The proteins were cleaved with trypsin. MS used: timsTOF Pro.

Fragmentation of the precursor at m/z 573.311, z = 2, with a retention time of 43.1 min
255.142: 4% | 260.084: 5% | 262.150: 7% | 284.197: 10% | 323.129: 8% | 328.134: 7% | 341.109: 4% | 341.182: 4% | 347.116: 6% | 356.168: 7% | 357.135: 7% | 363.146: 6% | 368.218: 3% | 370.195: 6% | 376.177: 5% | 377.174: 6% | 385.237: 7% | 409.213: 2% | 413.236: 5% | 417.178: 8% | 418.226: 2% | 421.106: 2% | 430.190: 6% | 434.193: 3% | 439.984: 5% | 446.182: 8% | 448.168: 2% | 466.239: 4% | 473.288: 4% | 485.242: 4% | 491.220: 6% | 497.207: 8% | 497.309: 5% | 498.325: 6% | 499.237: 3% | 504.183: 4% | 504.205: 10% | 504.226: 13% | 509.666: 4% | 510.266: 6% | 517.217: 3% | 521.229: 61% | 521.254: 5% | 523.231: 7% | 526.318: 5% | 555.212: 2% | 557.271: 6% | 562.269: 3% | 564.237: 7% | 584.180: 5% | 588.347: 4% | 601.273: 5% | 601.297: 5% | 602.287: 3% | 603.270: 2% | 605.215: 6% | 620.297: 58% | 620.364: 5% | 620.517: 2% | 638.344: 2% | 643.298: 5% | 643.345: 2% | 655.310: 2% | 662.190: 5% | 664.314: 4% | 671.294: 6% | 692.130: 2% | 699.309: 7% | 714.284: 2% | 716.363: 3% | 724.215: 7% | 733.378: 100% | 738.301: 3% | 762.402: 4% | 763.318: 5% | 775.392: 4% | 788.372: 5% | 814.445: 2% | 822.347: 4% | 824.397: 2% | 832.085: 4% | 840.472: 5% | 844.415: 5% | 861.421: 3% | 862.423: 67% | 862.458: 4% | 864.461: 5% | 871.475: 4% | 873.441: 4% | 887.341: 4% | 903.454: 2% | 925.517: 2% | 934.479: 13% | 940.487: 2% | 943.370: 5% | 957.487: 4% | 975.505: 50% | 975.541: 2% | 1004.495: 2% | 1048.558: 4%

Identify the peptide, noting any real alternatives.
AVLEIVSGDSR
Conf.: 0.99
Competing matches: nothing close

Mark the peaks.
y2 at 262.150 | y3 at 377.174 | y4 at 434.193 | y5 at 521.229 | y6 at 620.297 | y7 at 733.378 | y8 at 862.423 | y9 at 975.505 | b3 at 284.197 | b4 at 413.236 | b5 at 526.318 | y5-17 at 504.205 | y6-18 at 602.287 | y6-17 at 603.270 | y7-17 at 716.363 | y8-18 at 844.415 | y9-18 at 957.487 | a5 at 498.325 | int SGD at 260.084 | int SGDS at 347.116

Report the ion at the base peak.
Assignment for m/z 733.378: y7, i.e. the last 7 residues (IVSGDSR), charge 1+.

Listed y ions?
y2, y3, y4, y5, y6, y7, y8 and y9.